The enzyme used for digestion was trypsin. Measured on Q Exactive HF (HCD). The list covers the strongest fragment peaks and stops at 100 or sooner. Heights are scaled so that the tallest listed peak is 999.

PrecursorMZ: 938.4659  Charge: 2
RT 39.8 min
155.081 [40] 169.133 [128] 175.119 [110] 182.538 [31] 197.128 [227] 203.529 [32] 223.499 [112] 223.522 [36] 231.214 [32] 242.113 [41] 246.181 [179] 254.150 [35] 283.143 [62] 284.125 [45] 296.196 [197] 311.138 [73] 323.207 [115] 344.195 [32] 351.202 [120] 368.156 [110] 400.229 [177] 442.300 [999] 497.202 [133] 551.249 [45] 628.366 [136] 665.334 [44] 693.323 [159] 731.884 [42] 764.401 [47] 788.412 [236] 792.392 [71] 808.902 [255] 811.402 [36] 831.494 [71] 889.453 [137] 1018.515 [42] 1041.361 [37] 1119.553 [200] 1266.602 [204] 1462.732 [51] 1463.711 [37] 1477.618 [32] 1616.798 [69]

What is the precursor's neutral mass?
Result 1874.917 Da; calc: (m/z − 1.00728) × 2.

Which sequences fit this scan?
{"GTTPGPVFTETPGPHPQR": "very strong, 99%"}

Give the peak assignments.
- y15²⁺, 808.902
- y7, 788.412
- y11, 1266.602
- y10, 1119.553
- y3, 400.229
- y8, 889.453
- internal PGPV, 351.202
- y1, 175.119
- y15, 1616.798
- y13, 1462.732
- y13²⁺, 731.884
- y9, 1018.515
- b3-H2O, 242.113
- internal GPV, 254.150
- internal PVF, 344.195

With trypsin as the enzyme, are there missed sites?
No.

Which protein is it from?
Receptor-interacting serine/threonine-protein kinase 3 (Ripk3, Q9QZL0), residues 397 to 414.